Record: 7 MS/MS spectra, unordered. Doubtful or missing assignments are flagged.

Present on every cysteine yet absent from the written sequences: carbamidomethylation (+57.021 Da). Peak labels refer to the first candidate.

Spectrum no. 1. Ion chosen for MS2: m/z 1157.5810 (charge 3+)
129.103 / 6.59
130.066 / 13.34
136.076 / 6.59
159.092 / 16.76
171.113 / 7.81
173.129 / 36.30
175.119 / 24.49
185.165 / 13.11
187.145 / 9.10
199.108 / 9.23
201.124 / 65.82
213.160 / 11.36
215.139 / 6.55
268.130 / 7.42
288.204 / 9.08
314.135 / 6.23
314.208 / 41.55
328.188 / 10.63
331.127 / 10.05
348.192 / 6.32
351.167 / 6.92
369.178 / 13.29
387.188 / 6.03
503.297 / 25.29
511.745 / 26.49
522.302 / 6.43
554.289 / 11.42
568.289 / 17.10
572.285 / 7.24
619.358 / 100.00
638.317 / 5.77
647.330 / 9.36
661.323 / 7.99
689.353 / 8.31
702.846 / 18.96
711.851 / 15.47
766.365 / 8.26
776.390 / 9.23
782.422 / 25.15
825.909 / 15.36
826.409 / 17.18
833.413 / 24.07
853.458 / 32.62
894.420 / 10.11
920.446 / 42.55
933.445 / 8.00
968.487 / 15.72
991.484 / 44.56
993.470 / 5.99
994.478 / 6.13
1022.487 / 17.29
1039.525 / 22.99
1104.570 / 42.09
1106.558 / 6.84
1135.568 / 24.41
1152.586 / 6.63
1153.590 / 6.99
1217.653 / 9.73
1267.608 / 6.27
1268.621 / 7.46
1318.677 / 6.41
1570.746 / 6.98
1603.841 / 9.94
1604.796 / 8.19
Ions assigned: 175.119 y1, 288.204 y2, 503.297 y4, 689.353 y6, 776.390 y7, 833.413 y8, 920.446 y9, 991.484 y10, 1104.570 y11, 1217.653 y12, 1603.841 y16, 171.113 b2, 572.285 b5, 766.365 b7, 894.420 b8, 1022.487 b10, 511.745 b10++, 1135.568 b11, 568.289 b11++, 661.323 b12++, 711.851 b13++, 825.909 b15++, 933.445 b9-H2O, 702.846 b13-H2O++, 187.145 internal-TI-CO, 199.108 internal-PT, 215.139 internal-TI, 314.135 internal-DPT, 328.188 internal-IDV, 331.127 internal-DNT, 387.188 internal-PTST, 136.076 Imm-Y, 159.092 Imm-W, 826.409 b15++ iso1
Peptide matches:
1. LGTYHGHQGAIWTIDVDPTSTILASGSADNTIR via the M+3 peak - firm, 99%
From protein: Eukaryotic translation initiation factor 3 subunit I (tif-34, Q7RXH4); Residues the ladder does not order: L1-G2, T3-H5, G6-H7, G9-A10, I14-D15, V16-D17, P18-T21, A28-D29, N30-T31

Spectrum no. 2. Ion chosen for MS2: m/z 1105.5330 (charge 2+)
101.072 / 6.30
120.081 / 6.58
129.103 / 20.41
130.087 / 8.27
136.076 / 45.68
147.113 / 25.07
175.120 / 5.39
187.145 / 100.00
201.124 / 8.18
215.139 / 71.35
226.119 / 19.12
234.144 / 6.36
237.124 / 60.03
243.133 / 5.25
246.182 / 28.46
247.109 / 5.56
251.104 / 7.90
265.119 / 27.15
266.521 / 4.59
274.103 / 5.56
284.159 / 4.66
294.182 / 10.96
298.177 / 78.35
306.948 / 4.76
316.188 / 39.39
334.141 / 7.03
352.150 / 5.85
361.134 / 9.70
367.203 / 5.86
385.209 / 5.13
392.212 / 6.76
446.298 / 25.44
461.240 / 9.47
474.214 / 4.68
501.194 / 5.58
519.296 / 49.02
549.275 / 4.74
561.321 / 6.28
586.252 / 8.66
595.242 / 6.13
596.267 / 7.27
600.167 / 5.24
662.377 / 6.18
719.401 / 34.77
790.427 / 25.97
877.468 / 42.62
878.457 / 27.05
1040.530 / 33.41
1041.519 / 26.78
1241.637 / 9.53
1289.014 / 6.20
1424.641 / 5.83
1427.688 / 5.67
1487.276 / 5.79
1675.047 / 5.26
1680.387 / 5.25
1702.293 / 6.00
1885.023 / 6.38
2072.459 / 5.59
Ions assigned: 147.113 y1, 246.182 y2, 446.298 y4, 561.321 y5, 662.377 y6, 719.401 y7, 790.427 y8, 877.468 y9, 1040.530 y10, 215.139 b2, 316.188 b3, 129.103 y1-H2O, 130.087 y1-NH3, 298.177 b3-H2O, 461.240 b4-H2O, 187.145 a2, 201.124 internal-SL, 237.124 internal-TY-CO, 247.109 internal-TY-H2O, 251.104 internal-YS, 265.119 internal-TY, 274.103 internal-TDG, 334.141 internal-TYS-H2O, 352.150 internal-TYS, 361.134 internal-STDG, 136.076 Imm-Y
Peptide matches:
1. TLTYSTDGESLYSAGTDSIVK via the M+2 peak - firm, 99%
From protein: WD repeat-containing protein jip5 (jip5, Q7S4F7); Residues the ladder does not order: T1-L2, Y4-L11, S18-I19

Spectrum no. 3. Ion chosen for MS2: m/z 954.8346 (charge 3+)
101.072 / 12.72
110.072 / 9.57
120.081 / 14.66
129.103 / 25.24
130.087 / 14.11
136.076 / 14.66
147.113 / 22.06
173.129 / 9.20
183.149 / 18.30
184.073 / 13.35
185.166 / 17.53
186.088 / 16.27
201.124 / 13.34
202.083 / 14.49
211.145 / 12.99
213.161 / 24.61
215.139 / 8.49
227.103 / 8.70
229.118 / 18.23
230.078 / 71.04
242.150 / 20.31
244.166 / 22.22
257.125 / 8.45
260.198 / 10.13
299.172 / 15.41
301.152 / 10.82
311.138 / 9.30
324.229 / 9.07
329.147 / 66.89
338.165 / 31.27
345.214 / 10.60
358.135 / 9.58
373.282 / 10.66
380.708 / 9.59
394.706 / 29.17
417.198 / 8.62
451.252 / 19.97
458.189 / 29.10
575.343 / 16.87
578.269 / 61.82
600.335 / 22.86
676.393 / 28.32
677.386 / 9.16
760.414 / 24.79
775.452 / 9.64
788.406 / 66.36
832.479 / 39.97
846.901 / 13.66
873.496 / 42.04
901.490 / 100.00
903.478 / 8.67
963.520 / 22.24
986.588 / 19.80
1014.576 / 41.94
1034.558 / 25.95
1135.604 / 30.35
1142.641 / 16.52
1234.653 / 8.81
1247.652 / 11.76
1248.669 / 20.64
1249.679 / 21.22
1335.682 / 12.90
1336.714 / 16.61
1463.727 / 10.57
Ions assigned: 147.113 y1, 260.198 y2, 373.282 y3, 575.343 y5, 676.393 y6, 775.452 y7, 832.479 y8, 963.520 y9, 1034.558 y10, 1135.604 y11, 578.269 b5, 338.165 b6++, 788.406 b7, 394.706 b7++, 901.490 b8, 451.252 b8++, 1014.576 b9, 1142.641 b10, 600.335 b11++, 129.103 y1-H2O, 130.087 y1-NH3, 760.414 a7, 873.496 a8, 173.129 internal-VT-CO, 183.149 internal-PL-CO, 184.073 internal-SN-H2O, 186.088 internal-QG, 201.124 internal-VT, 202.083 internal-SN, 211.145 internal-PL, 229.118 internal-DL, 230.078 internal-GGD, 242.150 internal-IQ, 257.125 internal-QGA, 299.172 internal-IQG, 324.229 internal-PLI, 329.147 internal-GGDV, 417.198 internal-TSDL, 101.072 Imm-Q, 136.076 Imm-Y
Peptide matches:
1. RYGSNPLIIQGAGAGGDVTAMGVTSDLLK via the M+1 peak - firm, 99%
From protein: Homoserine dehydrogenase (NCU03935, Q7RZC2); Residues the ladder does not order: R1-N5, A12-V18, S25-D26

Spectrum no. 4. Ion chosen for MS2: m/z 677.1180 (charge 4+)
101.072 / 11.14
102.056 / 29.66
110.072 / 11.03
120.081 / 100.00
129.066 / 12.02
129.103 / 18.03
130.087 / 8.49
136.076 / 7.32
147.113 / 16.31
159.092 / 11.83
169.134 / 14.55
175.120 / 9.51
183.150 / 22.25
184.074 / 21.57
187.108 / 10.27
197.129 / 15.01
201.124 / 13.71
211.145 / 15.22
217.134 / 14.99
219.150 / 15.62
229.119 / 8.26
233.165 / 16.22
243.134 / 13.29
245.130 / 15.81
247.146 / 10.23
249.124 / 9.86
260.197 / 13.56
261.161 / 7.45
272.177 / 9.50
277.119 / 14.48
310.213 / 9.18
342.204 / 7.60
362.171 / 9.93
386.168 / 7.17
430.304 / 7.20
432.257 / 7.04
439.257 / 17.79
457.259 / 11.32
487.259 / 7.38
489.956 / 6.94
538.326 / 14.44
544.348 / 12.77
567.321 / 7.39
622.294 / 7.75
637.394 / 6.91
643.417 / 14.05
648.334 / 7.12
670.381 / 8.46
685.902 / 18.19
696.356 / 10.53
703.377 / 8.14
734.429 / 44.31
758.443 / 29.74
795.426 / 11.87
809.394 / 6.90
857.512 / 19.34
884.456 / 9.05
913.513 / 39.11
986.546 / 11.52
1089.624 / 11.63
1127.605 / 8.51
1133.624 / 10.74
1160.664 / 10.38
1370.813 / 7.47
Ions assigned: 147.113 y1, 430.304 y4, 1089.624 y9, 1160.664 y10, 685.902 y12++, 734.429 y13++, 489.956 y13+++, 129.103 y1-H2O, 130.087 y1-NH3, 187.108 y2-NH3, 272.177 a2, 310.213 internal-VLP, 342.204 internal-EVL, 439.257 internal-EVLP, 102.056 Imm-E, 120.081 Imm-F, 136.076 Imm-Y, 159.092 Imm-W
Peptide matches:
1. WLSFFN(+0.98)TEVLPPLAGWYRPLLGK - fair, 65%
2. WLSFFNTEVLPPLAGWYRPLLGK via the M+1 peak - speculative, 25%
From protein: Elongation factor 1-gamma (NCU03826, Q7S7R7)

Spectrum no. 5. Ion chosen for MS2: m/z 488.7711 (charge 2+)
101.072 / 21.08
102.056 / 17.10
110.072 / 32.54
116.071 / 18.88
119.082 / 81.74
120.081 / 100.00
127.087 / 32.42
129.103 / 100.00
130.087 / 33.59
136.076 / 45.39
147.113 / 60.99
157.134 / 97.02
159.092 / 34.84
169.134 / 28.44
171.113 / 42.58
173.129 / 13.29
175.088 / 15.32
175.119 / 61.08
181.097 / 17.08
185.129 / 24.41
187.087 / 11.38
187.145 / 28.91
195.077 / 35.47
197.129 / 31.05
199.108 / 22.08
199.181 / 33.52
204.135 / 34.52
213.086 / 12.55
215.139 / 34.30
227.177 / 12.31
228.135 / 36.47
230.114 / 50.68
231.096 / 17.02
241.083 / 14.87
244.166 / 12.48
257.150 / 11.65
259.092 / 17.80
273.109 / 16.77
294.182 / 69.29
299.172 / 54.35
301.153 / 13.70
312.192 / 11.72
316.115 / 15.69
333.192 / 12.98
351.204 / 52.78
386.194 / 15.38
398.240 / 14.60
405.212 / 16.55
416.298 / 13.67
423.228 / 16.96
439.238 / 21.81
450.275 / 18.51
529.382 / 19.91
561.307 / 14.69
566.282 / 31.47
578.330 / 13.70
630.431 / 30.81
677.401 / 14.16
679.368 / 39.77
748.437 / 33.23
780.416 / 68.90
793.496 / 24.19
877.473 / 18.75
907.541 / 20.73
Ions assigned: 147.113 y1, 294.182 y2, 423.228 y3, 566.282 y4, 679.368 y5, 780.416 y6, 877.473 y7, 439.238 y7++, 197.129 b2, 129.103 y1-H2O, 130.087 y1-NH3, 405.212 y3-H2O, 169.134 a2, 312.192 internal-PTL, 386.194 internal-LE(+14.02)E, 102.056 Imm-E, 120.081 Imm-F
Peptide matches:
1. VPTLE(+14.02)EFK - good, 90%
From protein: 5-methyltetrahydropteroyltriglutamate--homocysteine S-methyltransferase (met-8, Q1K5P6); Residues the ladder does not order: none

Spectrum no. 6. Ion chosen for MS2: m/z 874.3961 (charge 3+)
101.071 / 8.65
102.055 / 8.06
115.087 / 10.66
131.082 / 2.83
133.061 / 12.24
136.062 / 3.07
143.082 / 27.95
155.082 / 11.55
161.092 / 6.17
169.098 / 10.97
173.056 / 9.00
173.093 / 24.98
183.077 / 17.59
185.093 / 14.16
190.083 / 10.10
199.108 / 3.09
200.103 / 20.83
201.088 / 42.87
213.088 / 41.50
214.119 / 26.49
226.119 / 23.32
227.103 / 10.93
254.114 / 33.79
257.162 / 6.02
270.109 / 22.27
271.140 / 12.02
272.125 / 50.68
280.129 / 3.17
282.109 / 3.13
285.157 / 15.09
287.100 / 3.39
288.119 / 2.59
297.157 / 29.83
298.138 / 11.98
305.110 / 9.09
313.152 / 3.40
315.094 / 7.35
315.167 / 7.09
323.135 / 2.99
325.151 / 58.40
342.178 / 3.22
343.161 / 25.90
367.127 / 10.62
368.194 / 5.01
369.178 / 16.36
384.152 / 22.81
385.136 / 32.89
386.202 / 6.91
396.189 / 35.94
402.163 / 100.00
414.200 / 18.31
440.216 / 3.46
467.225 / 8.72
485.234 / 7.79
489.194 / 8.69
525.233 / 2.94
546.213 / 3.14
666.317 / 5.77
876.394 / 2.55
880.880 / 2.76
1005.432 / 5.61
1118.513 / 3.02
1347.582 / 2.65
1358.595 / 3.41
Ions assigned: 133.061 y1, 190.083 y2, 305.110 y3, 402.163 y4, 489.194 y5, 546.213 y6, 201.088 b2, 272.125 b3, 343.161 b4, 414.200 b5, 485.234 b6, 173.056 y2-NH3, 287.100 y3-H2O, 384.152 y4-H2O, 385.136 y4-NH3, 880.880 y17-NH3++, 183.077 b2-H2O, 254.114 b3-H2O, 325.151 b4-H2O, 396.189 b5-H2O, 467.225 b6-H2O, 666.317 b8-H2O, 102.055 a1, 173.093 a2, 315.167 a4, 386.202 a5, 115.087 internal-AA-CO, 143.082 internal-AA, 185.093 internal-SP, 199.108 internal-TP, 200.103 internal-AQ, 213.088 internal-PD, 214.119 internal-AAA, 270.109 internal-PDG, 271.140 internal-AAQ, 285.157 internal-ING, 342.178 internal-AAAQ, 101.071 Imm-Q
Peptide matches:
1. EAAAAAQAGTPTTSHSHQEINGSPDGN via the M+2 peak - fair, 70%
2. EAAAAAQAGTPTTSHSHQEIN(+0.98)GSPDGN via the M+1 peak - speculative, 20%
From protein: Neuronal-specific septin-3 (NCU02464, Q7RW14)

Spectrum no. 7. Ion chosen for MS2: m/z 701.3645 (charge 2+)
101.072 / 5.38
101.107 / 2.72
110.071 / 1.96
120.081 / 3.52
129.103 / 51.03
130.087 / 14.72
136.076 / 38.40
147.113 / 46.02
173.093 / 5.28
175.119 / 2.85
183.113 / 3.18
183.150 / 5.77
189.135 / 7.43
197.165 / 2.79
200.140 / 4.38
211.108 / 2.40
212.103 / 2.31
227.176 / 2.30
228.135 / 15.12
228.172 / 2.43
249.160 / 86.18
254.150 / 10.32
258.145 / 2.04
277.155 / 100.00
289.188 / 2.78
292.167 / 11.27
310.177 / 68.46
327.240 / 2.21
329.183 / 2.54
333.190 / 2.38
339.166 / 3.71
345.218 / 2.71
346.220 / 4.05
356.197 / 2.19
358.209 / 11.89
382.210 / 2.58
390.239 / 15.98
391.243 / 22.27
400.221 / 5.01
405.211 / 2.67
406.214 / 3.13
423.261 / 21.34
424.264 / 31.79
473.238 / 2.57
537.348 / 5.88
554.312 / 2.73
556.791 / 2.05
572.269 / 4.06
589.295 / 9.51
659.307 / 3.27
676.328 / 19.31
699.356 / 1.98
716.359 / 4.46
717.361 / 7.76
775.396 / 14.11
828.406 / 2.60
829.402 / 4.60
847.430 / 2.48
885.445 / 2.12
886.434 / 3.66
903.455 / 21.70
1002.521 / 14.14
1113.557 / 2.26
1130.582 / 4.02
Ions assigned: 175.119 y1, 589.295 y5, 676.328 y6, 775.396 y7, 903.455 y8, 1002.521 y9, 1130.582 y10, 173.093 b2, 400.221 b4, 572.269 y5-NH3, 659.307 y6-NH3, 885.445 y8-H2O, 886.434 y8-NH3, 1113.557 y10-NH3, 556.791 y10-H2O++, 254.150 b3-H2O, 382.210 b4-H2O, 101.072 Imm-Q
Peptide matches:
1. ATVQVQVSPTSD(+14.02)R - tentative, 55%
2. ATVQVQVSPTSDR(+14.02) - speculative, 35%
From protein: Aconitate hydratase, mitochondrial (tca-3, Q7S4W0)

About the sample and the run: The sample is from Neurospora crassa. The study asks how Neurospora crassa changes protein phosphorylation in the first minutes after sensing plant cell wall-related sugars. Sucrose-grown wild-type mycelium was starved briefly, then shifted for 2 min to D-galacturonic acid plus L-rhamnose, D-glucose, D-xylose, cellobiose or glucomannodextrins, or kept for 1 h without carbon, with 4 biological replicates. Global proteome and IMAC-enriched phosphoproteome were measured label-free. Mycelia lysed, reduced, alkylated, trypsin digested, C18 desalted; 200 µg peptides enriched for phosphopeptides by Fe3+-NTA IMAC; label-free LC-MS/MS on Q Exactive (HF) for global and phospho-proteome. Sample details: strain: FGSC 2489; genotype: wild type; medium: Vogel's salts, pre-grown on 2% sucrose; treatment: cellobiose; dose: 0.5%; time: 2 minute. Protease used: trypsin.